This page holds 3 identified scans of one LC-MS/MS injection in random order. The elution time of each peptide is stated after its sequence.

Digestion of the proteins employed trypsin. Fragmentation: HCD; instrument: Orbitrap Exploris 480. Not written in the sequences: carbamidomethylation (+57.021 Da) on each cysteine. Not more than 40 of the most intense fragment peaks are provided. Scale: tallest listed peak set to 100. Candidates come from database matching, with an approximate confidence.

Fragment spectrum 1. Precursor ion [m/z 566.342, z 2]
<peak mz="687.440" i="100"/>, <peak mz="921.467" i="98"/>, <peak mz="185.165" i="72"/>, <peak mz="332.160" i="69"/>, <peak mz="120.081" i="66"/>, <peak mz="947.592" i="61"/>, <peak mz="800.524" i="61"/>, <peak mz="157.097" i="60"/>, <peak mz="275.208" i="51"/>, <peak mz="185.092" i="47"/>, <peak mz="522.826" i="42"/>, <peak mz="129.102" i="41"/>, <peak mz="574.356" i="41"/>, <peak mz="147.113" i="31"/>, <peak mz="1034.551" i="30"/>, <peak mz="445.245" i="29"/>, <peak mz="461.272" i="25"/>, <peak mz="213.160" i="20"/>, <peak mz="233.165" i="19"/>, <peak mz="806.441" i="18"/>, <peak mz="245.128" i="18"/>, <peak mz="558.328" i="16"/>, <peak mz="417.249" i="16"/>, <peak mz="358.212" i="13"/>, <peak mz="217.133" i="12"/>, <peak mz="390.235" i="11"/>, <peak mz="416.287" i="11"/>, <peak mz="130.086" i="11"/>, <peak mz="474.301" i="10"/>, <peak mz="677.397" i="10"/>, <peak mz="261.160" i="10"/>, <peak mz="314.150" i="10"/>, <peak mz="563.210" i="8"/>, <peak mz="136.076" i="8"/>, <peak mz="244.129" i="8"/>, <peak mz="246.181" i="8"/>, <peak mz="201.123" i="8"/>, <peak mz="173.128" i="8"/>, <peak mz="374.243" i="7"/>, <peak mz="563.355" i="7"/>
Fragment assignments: {"147.113": "y1 +K", "275.208": "y2 +K", "390.235": "y3 +D", "461.272": "y4 +A", "574.356": "y5 +L", "687.440": "y6 +L", "800.524": "y7 +I", "947.592": "y8 +F", "474.301": "y8++", "522.826": "y9++ +P", "185.092": "b2 +SP", "332.160": "b3 +F", "445.245": "b4 +I", "558.328": "b5 +L", "129.102": "y1-H2O", "130.086": "y1-NH3", "314.150": "b3-H2O", "157.097": "a2", "417.249": "a4", "217.133": "int(PF-CO)", "233.165": "int(FI-CO)", "244.129": "int(DK)", "245.128": "int(PF)", "261.160": "int(FI)", "358.212": "int(PFI)", "374.243": "int(FIL)", "120.081": "imm F"}
Proposed peptide: SPFILLADKK (almost certain)
tR = 38.6 min

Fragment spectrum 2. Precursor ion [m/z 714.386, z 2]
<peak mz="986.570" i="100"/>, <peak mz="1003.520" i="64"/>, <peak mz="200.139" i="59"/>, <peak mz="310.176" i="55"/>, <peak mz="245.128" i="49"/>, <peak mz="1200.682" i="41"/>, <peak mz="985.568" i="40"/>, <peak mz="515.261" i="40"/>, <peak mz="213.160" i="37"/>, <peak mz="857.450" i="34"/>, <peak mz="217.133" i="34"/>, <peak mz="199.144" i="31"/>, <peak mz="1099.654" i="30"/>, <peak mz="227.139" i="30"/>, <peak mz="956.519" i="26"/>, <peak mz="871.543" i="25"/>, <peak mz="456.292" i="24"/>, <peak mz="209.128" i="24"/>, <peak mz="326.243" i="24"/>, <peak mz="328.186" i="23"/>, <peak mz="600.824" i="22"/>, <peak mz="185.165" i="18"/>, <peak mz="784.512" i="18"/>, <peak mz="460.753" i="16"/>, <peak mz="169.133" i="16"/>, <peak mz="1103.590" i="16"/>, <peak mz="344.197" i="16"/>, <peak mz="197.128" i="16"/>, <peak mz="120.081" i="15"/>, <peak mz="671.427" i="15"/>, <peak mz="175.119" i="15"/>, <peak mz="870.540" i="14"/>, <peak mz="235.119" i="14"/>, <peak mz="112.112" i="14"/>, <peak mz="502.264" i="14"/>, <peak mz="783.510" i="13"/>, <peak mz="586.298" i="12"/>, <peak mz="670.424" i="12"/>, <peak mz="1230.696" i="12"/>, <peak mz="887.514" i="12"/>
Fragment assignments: {"515.261": "y4", "586.298": "y5 +A", "857.450": "y8 +GTL", "956.519": "y9 +V", "1103.590": "y10 +F", "600.824": "y11++ +P", "200.139": "a2", "344.197": "int(PFV)", "502.264": "int(PFVGT)", "120.081": "imm F"}
Proposed peptide: NLPFVGTLAPHVY (almost certain)
tR = 48.6 min

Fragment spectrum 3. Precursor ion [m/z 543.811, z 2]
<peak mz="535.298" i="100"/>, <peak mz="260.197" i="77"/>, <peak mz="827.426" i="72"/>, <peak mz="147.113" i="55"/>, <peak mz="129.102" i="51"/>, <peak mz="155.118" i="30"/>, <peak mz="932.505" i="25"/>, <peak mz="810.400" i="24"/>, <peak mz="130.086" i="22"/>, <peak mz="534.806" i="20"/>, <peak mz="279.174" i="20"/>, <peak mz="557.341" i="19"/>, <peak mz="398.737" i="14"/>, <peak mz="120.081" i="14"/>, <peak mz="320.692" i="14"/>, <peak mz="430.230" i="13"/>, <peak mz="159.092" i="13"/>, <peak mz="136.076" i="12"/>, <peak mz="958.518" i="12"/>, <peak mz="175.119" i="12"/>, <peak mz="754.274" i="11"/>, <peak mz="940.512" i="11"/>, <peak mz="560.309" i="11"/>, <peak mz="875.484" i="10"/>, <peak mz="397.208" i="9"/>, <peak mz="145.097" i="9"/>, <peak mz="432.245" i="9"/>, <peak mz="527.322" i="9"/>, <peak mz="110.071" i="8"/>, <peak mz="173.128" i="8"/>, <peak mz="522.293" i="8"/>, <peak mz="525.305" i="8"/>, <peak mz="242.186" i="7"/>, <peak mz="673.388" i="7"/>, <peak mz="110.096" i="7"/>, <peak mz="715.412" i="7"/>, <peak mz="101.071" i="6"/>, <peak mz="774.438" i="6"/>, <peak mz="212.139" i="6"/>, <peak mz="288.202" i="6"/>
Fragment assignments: {"147.113": "y1 +K", "260.197": "y2 +L", "432.245": "y4 +GD", "560.309": "y5 +Q", "673.388": "y6 +L", "774.438": "y7 +T", "875.484": "y8 +T", "932.505": "y9 +G", "155.118": "b1 +(+26)-K", "212.139": "b2 +G", "527.322": "b5 +TTL", "827.426": "b8 +QGD", "940.512": "b9 +L", "129.102": "y1-H2O", "130.086": "y1-NH3", "242.186": "y2-H2O", "397.208": "b4-NH3", "810.400": "b8-NH3", "534.806": "prec-H2O++", "535.298": "prec-NH3++", "101.071": "imm Q"}
Proposed peptide: (+26)-KGTTLQGDLK (highly likely)
tR = 17.2 min